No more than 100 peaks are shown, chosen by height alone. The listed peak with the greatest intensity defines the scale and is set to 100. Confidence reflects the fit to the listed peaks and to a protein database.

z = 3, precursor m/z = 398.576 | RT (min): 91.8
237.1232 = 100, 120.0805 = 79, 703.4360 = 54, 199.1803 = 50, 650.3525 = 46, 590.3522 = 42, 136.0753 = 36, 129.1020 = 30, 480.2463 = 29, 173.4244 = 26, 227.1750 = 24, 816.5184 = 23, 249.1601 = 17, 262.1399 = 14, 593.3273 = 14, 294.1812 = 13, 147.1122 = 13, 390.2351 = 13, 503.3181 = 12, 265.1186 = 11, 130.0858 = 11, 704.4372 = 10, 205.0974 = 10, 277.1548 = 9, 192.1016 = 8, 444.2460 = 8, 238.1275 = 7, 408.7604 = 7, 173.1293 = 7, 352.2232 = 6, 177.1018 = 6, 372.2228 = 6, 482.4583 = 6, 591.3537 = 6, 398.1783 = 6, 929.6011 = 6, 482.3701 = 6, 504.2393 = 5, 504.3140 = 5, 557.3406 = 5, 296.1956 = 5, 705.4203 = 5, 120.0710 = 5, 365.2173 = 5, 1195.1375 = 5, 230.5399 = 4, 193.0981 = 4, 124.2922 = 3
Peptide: TYLLLSLKDK
Match probability: 99%
Mods: none; Chemical formula: C56H96N12O16; Matched intensity: 63%; Order not shown by the fragments: T1-Y2
Fragment assignments: {"129.1020": "y(1)-H2O", "130.0858": "y(1)-NH3", "136.0753": "imm Y", "147.1122": "y(1)", "199.1803": "internal LL-CO", "227.1750": "internal LL", "237.1232": "a(2)", "238.1275": "a(2) iso1", "249.1601": "internal YL-CO", "262.1399": "y(2)", "265.1186": "b(2)", "277.1548": "internal YL", "352.2232": "y(6)^2", "372.2228": "y(3)-H2O", "390.2351": "y(3)", "408.7604": "y(7)^2", "444.2460": "internal SLKD", "503.3181": "y(4)", "590.3522": "y(5)", "591.3537": "y(5) iso1", "703.4360": "y(6)", "704.4372": "y(6) iso1", "816.5184": "y(7)", "929.6011": "y(8)"}

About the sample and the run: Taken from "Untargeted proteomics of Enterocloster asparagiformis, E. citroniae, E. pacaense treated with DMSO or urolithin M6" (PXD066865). Digestion of the proteins employed trypsin. The instrument in this experiment was Orbitrap Fusion.